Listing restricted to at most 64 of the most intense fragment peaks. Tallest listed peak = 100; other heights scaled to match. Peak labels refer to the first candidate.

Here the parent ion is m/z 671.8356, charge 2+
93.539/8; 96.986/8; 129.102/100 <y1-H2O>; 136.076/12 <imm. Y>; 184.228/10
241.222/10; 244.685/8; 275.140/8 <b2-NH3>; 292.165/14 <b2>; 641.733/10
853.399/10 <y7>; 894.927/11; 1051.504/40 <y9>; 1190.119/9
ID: YKPTTQAEYNK
Assignment confidence: 60%
Could also be: something else (confidence 40%)

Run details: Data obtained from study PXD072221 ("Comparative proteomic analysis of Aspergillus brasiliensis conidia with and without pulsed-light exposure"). The sample is from Aspergillus brasiliensis CBS 101740. Sample details: strain: CBS 101740; material: conidia; treatment: pulsed light; dose: 1.24 J/cm2. The sample was digested using trypsin. MS instrument: Q Exactive HF.